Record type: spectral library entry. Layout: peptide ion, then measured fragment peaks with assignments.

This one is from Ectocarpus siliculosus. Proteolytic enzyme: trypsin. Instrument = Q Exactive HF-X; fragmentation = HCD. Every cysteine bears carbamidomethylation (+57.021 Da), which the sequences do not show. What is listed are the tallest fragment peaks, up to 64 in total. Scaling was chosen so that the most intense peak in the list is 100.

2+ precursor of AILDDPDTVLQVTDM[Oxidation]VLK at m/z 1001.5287
<peaks>
147.113   33 [y1]
157.134   80 [a2]
159.093   19
171.114   15
175.119   29
185.128   100 [b2]
186.122   30
197.129   16
201.124   24
212.104   27
213.088   19
214.118   32
215.058   22
215.084   18
215.140   23
217.135   27
229.119   25
230.078   18
245.129   27
298.214   22 [b3]
302.150   15
314.137   19 [PDT internal]
343.161   17
344.145   59 [LDD internal]
376.153   17
444.284   20
470.189   43
475.225   21 [DM[Oxidation]VL internal]
493.241   61
506.246   22
583.273   28
616.273   20
617.266   21
634.285   15
722.375   42 [y6]
779.370   18
821.447   28 [y7]
859.388   40
878.435   25
885.504   17 [y8-CH4SO]
894.454   26
922.444   19 [b9-H2O]
932.490   20 [y8-NH3]
933.475   18
935.455   16
949.495   41 [y8]
984.515   28
985.504   18
995.505   18
998.584   19 [y9-CH4SO]
1046.556   24
1062.585   61 [y9]
1082.540   18
1119.559   19
1160.571   17
1161.645   17 [y10]
1215.587   22
1279.575   18
1351.638   25
1371.632   17
1410.795   30
1440.646   18
1474.777   69 [y13]
1704.857   15 [y15]
</peaks>
Match confidence: 99%

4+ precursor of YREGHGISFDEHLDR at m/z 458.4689
<peaks>
129.067   5
129.103   40
130.087   8
136.076   12 [Imm-Y]
143.118   14
147.113   20
157.061   9
157.097   7
171.113   6
173.093   14
173.128   13
174.088   22
175.119   24 [y1]
183.113   5
187.145   5
201.088   8
201.124   11
202.083   20
207.113   9
215.140   5
215.931   5
216.122   8
226.155   11
229.118   5
235.107   5
237.124   9
244.166   100
249.098   6
260.197   6
270.648   12 [y4^2+]
290.146   10 [y2]
297.156   12
298.137   6
308.154   41
315.167   18
322.150   9 [b5^2+]
326.165   14 [y5-H2O^2+]
335.171   7 [y5^2+]
335.729   5
336.230   5
336.664   8
350.661   20 [b6^2+]
393.208   9
403.230   23 [y3]
407.203   5 [b7^2+]
441.717   5 [b8-H2O^2+]
486.291   7
488.235   17
506.236   5 [b4]
509.733   10 [y8^2+]
532.313   6
540.299   8
581.766   12 [b10^2+]
601.320   39
647.337   14
653.313   6
700.320   7 [b6]
702.424   7
714.404   27
760.420   20
784.356   7 [y6]
801.435   9
811.420   8
1018.458   5 [y8]
</peaks>
Match confidence: 99%

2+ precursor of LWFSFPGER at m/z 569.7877
<peaks>
84.081   9
86.097   100 [Imm-L/I]
101.071   4
120.081   5 [Imm-F]
129.102   28
130.086   4
132.081   3
136.076   34
141.102   16
147.113   9
159.091   5 [Imm-W]
175.119   4 [y1]
181.097   3
185.165   13
187.087   4
199.107   4
201.123   7
202.107   3
213.160   6
215.211   5
226.155   3
229.118   13
239.151   3
240.133   4
242.150   9
247.143   3
249.159   16
257.160   11
258.144   19
272.176   10 [a2]
275.171   17
277.154   7
292.165   4
300.170   10 [b2]
328.186   7
342.202   19
344.159   7 [y3-NH3]
353.219   3
362.171   11
369.712   7
388.255   17
426.255   4
441.272   4
447.257   4
455.286   5
458.236   5 [y4]
470.261   4
475.254   13
490.266   7
501.338   15
502.349   3
574.325   3
585.341   3
603.349   12
616.365   25
692.332   10 [y6]
702.421   4
729.449   34
748.400   3
766.411   23
828.516   16
839.403   21 [y7]
879.496   18
978.564   4
</peaks>
Match confidence: 95%

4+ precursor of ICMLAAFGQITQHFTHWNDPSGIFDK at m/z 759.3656
<peaks>
216.080   18
217.137   30 [ML-CO internal]
227.102   30
245.132   21 [ML internal]
246.127   18 [a2]
256.164   11 [LAA internal]
257.095   19
262.139   12 [y2]
264.083   17 [CM-CO internal]
274.121   89 [b2]
283.144   10
288.203   14
292.078   24 [CM internal]
314.156   9
316.168   25 [MLA internal]
333.155   10 [FGQ internal]
356.144   51
387.206   11 [MLAA internal]
405.161   49 [b3]
409.207   21 [y3]
417.123   9
443.177   11
469.227   9
476.196   12 [CMLA internal]
549.779   12
572.231   13
577.315   12
586.318   54
616.378   22
626.269   17
628.213   11
701.273   15
703.408   100
725.335   14
743.354   11 [y19^3+]
763.397   95 [y7]
792.378   19 [y20^3+]
816.058   13 [y21^3+]
816.355   9
816.489   39
816.725   16
817.505   22
839.736   13 [y22^3+]
850.888   12 [y14^2+]
851.391   14 [y14^2+ iso1]
872.405   13
877.431   9 [y23^3+]
877.747   10
878.417   19 [y8]
945.535   33
965.447   39 [y16^2+]
992.465   20 [b9]
1021.987   18 [b17^2+]
1022.489   29 [b17^2+ iso1]
1074.580   13
1106.021   11 [y19-NH3^2+]
1114.531   41 [y19^2+]
1178.545   15 [y10]
1188.073   25 [y20^2+]
1223.583   22 [y21^2+]
1259.098   20 [y22^2+]
1304.603   9 [b23-H2O^2+]
1315.629   12
1465.656   9
</peaks>
Match confidence: 99%